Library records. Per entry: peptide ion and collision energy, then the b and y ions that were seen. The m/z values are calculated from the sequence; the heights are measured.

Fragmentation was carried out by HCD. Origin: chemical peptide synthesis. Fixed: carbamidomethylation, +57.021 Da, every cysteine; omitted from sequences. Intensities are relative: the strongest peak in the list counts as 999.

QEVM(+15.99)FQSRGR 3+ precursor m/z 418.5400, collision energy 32
mz 175.1190 intensity 122 (y1) / mz 194.6244 intensity 15 (y3²⁺) / mz 232.1404 intensity 70 (y2) / mz 238.1404 intensity 129 (y4²⁺) / mz 258.1085 intensity 35 (b2)
mz 302.1697 intensity 199 (y5²⁺) / mz 357.1768 intensity 8 (b3) / mz 375.7039 intensity 999 (y6²⁺) / mz 449.2216 intensity 712 (y7²⁺) / mz 475.2736 intensity 70 (y4)
mz 498.7558 intensity 283 (y8²⁺) / mz 540.2505 intensity 16 (b9²⁺) / mz 563.2771 intensity 76 (y9²⁺) / mz 603.3322 intensity 32 (y5) / mz 750.4006 intensity 27 (y6)

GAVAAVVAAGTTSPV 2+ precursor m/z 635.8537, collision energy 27
mz 118.0863 intensity 50 (y1) / mz 215.1390 intensity 999 (y2) / mz 228.1343 intensity 114 (b3) / mz 299.1714 intensity 111 (b4) / mz 302.1711 intensity 113 (y3)
mz 370.2085 intensity 266 (b5) / mz 469.2769 intensity 310 (b6) / mz 561.2878 intensity 53 (y6) / mz 568.3453 intensity 108 (b7) / mz 632.3250 intensity 73 (y7)
mz 639.3824 intensity 99 (b8) / mz 703.3621 intensity 104 (y8) / mz 710.4196 intensity 114 (b9) / mz 767.4410 intensity 50 (b10) / mz 802.4305 intensity 66 (y9)
mz 868.4887 intensity 40 (b11)

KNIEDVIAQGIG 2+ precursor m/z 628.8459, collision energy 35
mz 189.1234 intensity 584 (y2) / mz 243.1452 intensity 102 (b2) / mz 246.1448 intensity 226 (y3) / mz 350.1872 intensity 60 (b6²⁺) / mz 356.2292 intensity 152 (b3)
mz 374.2034 intensity 183 (y4) / mz 406.7292 intensity 319 (b7²⁺) / mz 442.2478 intensity 396 (b8²⁺) / mz 445.2405 intensity 92 (y5) / mz 485.2718 intensity 181 (b4)
mz 506.2771 intensity 35 (b9²⁺) / mz 534.7878 intensity 481 (b10²⁺) / mz 558.3246 intensity 17 (y6) / mz 600.2988 intensity 284 (b5) / mz 699.3672 intensity 999 (b6)
mz 812.4512 intensity 948 (b7) / mz 883.4883 intensity 473 (b8) / mz 1011.5469 intensity 151 (b9) / mz 1068.5684 intensity 651 (b10)

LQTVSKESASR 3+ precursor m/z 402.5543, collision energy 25
mz 167.0977 intensity 1 (y3²⁺) / mz 175.1190 intensity 10 (y1) / mz 210.6137 intensity 4 (y4²⁺) / mz 242.1499 intensity 188 (b2) / mz 262.1510 intensity 23 (y2)
mz 275.1350 intensity 1 (y5²⁺) / mz 333.1881 intensity 33 (y3) / mz 339.1825 intensity 40 (y6²⁺) / mz 343.1976 intensity 21 (b3) / mz 382.6985 intensity 237 (y7²⁺)
mz 393.7214 intensity 2 (b7²⁺) / mz 420.2201 intensity 127 (y4) / mz 432.2327 intensity 118 (y8²⁺) / mz 482.7565 intensity 999 (y9²⁺) / mz 546.7858 intensity 213 (y10²⁺)
mz 549.2627 intensity 157 (y5) / mz 677.3577 intensity 43 (y6) / mz 764.3897 intensity 211 (y7) / mz 863.4581 intensity 17 (y8)

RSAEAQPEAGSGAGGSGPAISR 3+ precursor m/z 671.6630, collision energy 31
mz 175.1190 intensity 49 (y1) / mz 262.1510 intensity 146 (y2) / mz 272.1661 intensity 35 (y5²⁺) / mz 300.6768 intensity 19 (y6²⁺) / mz 322.1616 intensity 40 (b6²⁺)
mz 370.6879 intensity 43 (b7²⁺) / mz 375.2350 intensity 36 (y3) / mz 435.2092 intensity 115 (b8²⁺) / mz 444.2201 intensity 51 (b4) / mz 446.2722 intensity 21 (y4)
mz 470.7278 intensity 84 (b9²⁺) / mz 499.2385 intensity 96 (b10²⁺) / mz 515.2573 intensity 92 (b5) / mz 543.3250 intensity 130 (y5) / mz 571.2653 intensity 55 (b12²⁺)
mz 600.3464 intensity 185 (y6) / mz 606.7838 intensity 30 (b13²⁺) / mz 635.2946 intensity 35 (b14²⁺) / mz 643.3158 intensity 999 (b6) / mz 685.8366 intensity 156 (y16²⁺)
mz 687.3784 intensity 142 (y7) / mz 744.3999 intensity 233 (y8) / mz 801.4213 intensity 691 (y9) / mz 869.4112 intensity 191 (b8) / mz 872.4584 intensity 140 (y10)
mz 929.4799 intensity 222 (y11) / mz 940.4483 intensity 107 (b9) / mz 997.4697 intensity 81 (b10) / mz 1016.5120 intensity 62 (y12) / mz 1073.5334 intensity 120 (y13)
mz 1084.5018 intensity 51 (b11) / mz 1141.5232 intensity 27 (b12) / mz 1144.5706 intensity 64 (y14)

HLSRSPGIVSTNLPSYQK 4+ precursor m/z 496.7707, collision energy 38
mz 147.1128 intensity 466 (y1) / mz 251.1503 intensity 532 (b2) / mz 275.1714 intensity 159 (y2) / mz 311.6634 intensity 256 (y5²⁺) / mz 368.1985 intensity 365 (b7²⁺)
mz 424.7405 intensity 800 (b8²⁺) / mz 438.2347 intensity 248 (y3) / mz 474.2747 intensity 465 (b9²⁺) / mz 517.7907 intensity 234 (b10²⁺) / mz 525.2667 intensity 382 (y4)
mz 622.3195 intensity 999 (y5) / mz 625.3360 intensity 69 (b12²⁺) / mz 625.3430 intensity 69 (y11²⁺) / mz 735.3896 intensity 336 (b7) / mz 735.4036 intensity 336 (y6)
mz 848.4737 intensity 588 (b8) / mz 867.4626 intensity 57 (y16²⁺) / mz 947.5421 intensity 152 (b9)

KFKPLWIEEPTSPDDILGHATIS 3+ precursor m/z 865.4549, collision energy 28
mz 106.0499 intensity 109 (y1) / mz 110.0706 intensity 115 (imm H) / mz 219.1339 intensity 288 (y2) / mz 276.1707 intensity 273 (b2) / mz 320.1816 intensity 74 (y3)
mz 400.7445 intensity 65 (b6²⁺) / mz 404.2656 intensity 363 (b3) / mz 457.2866 intensity 115 (b7²⁺) / mz 521.8079 intensity 271 (b8²⁺) / mz 528.2776 intensity 130 (y5)
mz 569.7906 intensity 732 (y11²⁺) / mz 585.2991 intensity 399 (y6) / mz 586.3292 intensity 678 (b9²⁺) / mz 613.3066 intensity 154 (y12²⁺) / mz 614.4025 intensity 161 (b5)
mz 634.8555 intensity 242 (b10²⁺) / mz 685.3793 intensity 268 (b11²⁺) / mz 698.3832 intensity 367 (y7) / mz 712.3568 intensity 999 (y14²⁺) / mz 728.8954 intensity 439 (b12²⁺)
mz 776.8781 intensity 72 (y15²⁺) / mz 800.4818 intensity 364 (b6) / mz 811.4672 intensity 110 (y8) / mz 892.4487 intensity 188 (b15²⁺) / mz 913.5658 intensity 332 (b7)
mz 926.4942 intensity 158 (y9) / mz 948.9907 intensity 102 (b16²⁺) / mz 1005.5328 intensity 95 (b17²⁺) / mz 1041.5211 intensity 164 (y10) / mz 1042.6084 intensity 279 (b8)
mz 1102.5730 intensity 128 (b19²⁺) / mz 1138.5739 intensity 910 (y11) / mz 1171.6510 intensity 864 (b9) / mz 1188.6154 intensity 239 (b21²⁺) / mz 1225.6060 intensity 222 (y12)
mz 1326.6536 intensity 75 (y13) / mz 1369.7515 intensity 81 (b11) / mz 1423.7063 intensity 156 (y14)

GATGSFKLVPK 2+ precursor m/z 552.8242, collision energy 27
mz 129.0659 intensity 52 (b2) / mz 147.1128 intensity 57 (y1) / mz 230.1135 intensity 57 (b3) / mz 244.1656 intensity 999 (y2) / mz 287.1350 intensity 10 (b4)
mz 325.1689 intensity 1 (b7²⁺) / mz 343.2340 intensity 50 (y3) / mz 374.1670 intensity 14 (b5) / mz 381.7109 intensity 4 (b8²⁺) / mz 409.7604 intensity 18 (y7²⁺)
mz 431.2451 intensity 5 (b9²⁺) / mz 438.2711 intensity 103 (y8²⁺) / mz 456.3181 intensity 20 (y4) / mz 488.7949 intensity 429 (y9²⁺) / mz 521.2354 intensity 15 (b6)
mz 524.3135 intensity 53 (y10²⁺) / mz 584.4130 intensity 23 (y5) / mz 649.3304 intensity 19 (b7) / mz 731.4814 intensity 29 (y6) / mz 762.4145 intensity 69 (b8)
mz 818.5134 intensity 32 (y7) / mz 861.4828 intensity 291 (b9) / mz 875.5349 intensity 66 (y8) / mz 958.5356 intensity 5 (b10) / mz 976.5826 intensity 39 (y9)

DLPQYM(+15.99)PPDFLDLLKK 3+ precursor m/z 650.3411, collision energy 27
mz 147.1128 intensity 61 (y1) / mz 229.1183 intensity 189 (b2) / mz 438.7813 intensity 59 (y7²⁺) / mz 501.3759 intensity 38 (y4) / mz 593.3475 intensity 263 (y10²⁺)
mz 616.4028 intensity 80 (y5) / mz 666.8652 intensity 54 (y11²⁺) / mz 729.4869 intensity 44 (y6) / mz 748.3969 intensity 98 (y12²⁺) / mz 812.4262 intensity 64 (y13²⁺)
mz 860.9526 intensity 999 (y14²⁺) / mz 876.5553 intensity 61 (y7) / mz 991.5823 intensity 35 (y8) / mz 1088.6350 intensity 49 (y9) / mz 1185.6877 intensity 122 (y10)
mz 1220.5293 intensity 28 (b10) / mz 1495.7865 intensity 31 (y12)

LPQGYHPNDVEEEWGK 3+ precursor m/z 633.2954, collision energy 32
mz 147.1128 intensity 266 (y1) / mz 204.1343 intensity 676 (y2) / mz 211.1441 intensity 196 (b2) / mz 339.2027 intensity 42 (b3) / mz 348.6768 intensity 15 (b6²⁺)
mz 390.2136 intensity 643 (y3) / mz 396.2242 intensity 20 (b4) / mz 496.2220 intensity 15 (y8²⁺) / mz 511.7382 intensity 88 (b9²⁺) / mz 519.2562 intensity 208 (y4)
mz 559.2875 intensity 54 (b5) / mz 601.7698 intensity 999 (y10²⁺) / mz 625.7936 intensity 19 (b11²⁺) / mz 648.2988 intensity 252 (y5) / mz 670.2993 intensity 185 (y11²⁺)
mz 696.3464 intensity 204 (b6) / mz 751.8309 intensity 33 (y12²⁺) / mz 754.8362 intensity 21 (b13²⁺) / mz 777.3414 intensity 442 (y6) / mz 780.3417 intensity 619 (y13²⁺)
mz 844.3710 intensity 361 (y14²⁺) / mz 876.4098 intensity 257 (y7) / mz 892.8973 intensity 680 (y15²⁺) / mz 991.4367 intensity 272 (y8) / mz 1105.4796 intensity 202 (y9)
mz 1202.5323 intensity 640 (y10) / mz 1339.5913 intensity 59 (y11) / mz 1508.6652 intensity 21 (b13)

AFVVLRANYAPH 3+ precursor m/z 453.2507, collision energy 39
mz 156.0768 intensity 999 (y1) / mz 219.1128 intensity 413 (b2) / mz 253.1295 intensity 736 (y2) / mz 318.1812 intensity 31 (b3) / mz 324.1666 intensity 24 (y3)
mz 414.7092 intensity 12 (y7²⁺) / mz 471.2512 intensity 36 (y8²⁺) / mz 520.7855 intensity 52 (y9²⁺) / mz 570.3196 intensity 28 (y10²⁺) / mz 941.4952 intensity 19 (y8)
mz 1034.5781 intensity 15 (b9) / mz 1040.5636 intensity 9 (y9)

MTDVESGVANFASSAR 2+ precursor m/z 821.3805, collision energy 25
mz 175.1190 intensity 54 (y1) / mz 233.0954 intensity 118 (b2) / mz 246.1561 intensity 39 (y2) / mz 333.1881 intensity 89 (y3) / mz 348.1224 intensity 409 (b3)
mz 420.2201 intensity 181 (y4) / mz 447.1908 intensity 287 (b4) / mz 491.2572 intensity 168 (y5) / mz 576.2334 intensity 255 (b5) / mz 598.2888 intensity 10 (y12²⁺)
mz 638.3256 intensity 142 (y6) / mz 647.8229 intensity 40 (y13²⁺) / mz 663.2654 intensity 119 (b6) / mz 705.3364 intensity 36 (y14²⁺) / mz 720.2869 intensity 90 (b7)
mz 752.3686 intensity 376 (y7) / mz 755.8602 intensity 32 (y15²⁺) / mz 819.3553 intensity 206 (b8) / mz 823.4057 intensity 999 (y8) / mz 890.3924 intensity 89 (b9)
mz 922.4741 intensity 218 (y9) / mz 979.4955 intensity 593 (y10) / mz 1004.4354 intensity 42 (b10) / mz 1066.5276 intensity 956 (y11) / mz 1151.5038 intensity 55 (b11)
mz 1195.5702 intensity 842 (y12) / mz 1222.5409 intensity 46 (b12) / mz 1294.6385 intensity 98 (y13) / mz 1309.5729 intensity 16 (b13) / mz 1409.6655 intensity 132 (y14)
mz 1510.7133 intensity 10 (y15)

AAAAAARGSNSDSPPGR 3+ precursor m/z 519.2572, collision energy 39
mz 143.0815 intensity 768 (b2) / mz 175.1190 intensity 127 (y1) / mz 213.6266 intensity 82 (y4²⁺) / mz 214.1186 intensity 382 (b3) / mz 285.1557 intensity 100 (b4)
mz 329.1932 intensity 169 (y3) / mz 426.2459 intensity 369 (y4) / mz 513.2780 intensity 866 (y5) / mz 600.7894 intensity 240 (y12²⁺) / mz 628.3049 intensity 159 (y6)
mz 636.3080 intensity 548 (y13²⁺) / mz 662.8157 intensity 116 (b15²⁺) / mz 671.8265 intensity 709 (y14²⁺) / mz 707.3451 intensity 999 (y15²⁺) / mz 715.3369 intensity 47 (y7)
mz 742.8636 intensity 145 (y16²⁺) / mz 973.4333 intensity 121 (y10)